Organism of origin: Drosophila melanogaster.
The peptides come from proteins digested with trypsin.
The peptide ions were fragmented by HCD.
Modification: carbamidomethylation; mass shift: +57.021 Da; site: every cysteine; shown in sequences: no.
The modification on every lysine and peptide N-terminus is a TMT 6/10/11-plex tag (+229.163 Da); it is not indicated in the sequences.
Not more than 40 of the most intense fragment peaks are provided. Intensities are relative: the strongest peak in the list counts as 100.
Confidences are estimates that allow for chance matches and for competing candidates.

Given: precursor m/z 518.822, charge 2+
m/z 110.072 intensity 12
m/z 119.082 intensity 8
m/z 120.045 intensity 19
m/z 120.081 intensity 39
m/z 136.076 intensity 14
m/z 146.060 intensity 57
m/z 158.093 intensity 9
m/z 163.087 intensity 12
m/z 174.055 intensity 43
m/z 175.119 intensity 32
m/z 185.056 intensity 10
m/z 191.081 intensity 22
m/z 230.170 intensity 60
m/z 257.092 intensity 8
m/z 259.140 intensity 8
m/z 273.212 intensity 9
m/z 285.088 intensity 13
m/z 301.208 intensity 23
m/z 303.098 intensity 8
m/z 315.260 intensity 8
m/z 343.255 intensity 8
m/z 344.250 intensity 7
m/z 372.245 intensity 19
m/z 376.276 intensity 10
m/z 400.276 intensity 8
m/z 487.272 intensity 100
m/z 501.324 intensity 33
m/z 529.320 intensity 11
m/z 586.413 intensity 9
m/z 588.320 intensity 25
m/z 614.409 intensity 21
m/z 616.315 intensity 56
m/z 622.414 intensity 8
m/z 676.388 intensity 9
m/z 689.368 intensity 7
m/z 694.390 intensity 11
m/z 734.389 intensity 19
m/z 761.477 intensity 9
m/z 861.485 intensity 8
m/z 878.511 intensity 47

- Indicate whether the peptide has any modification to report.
  No, nothing to report.

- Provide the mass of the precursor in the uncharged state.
  From (m/z − 1.00728) × 2 we get 1035.629 Da.

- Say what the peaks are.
  175.119 y1 +R
694.390 y6
343.255 b1 +I
400.276 b2 +G
501.324 b3 +T
614.409 b4 +I
761.477 b5 +F
158.093 y1-NH3
259.140 y2-NH3
315.260 a1
586.413 a4
120.081 imm(F)
230.170 whole tag

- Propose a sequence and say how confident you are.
  1. IGTIFTR	0.99

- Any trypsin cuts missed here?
  No.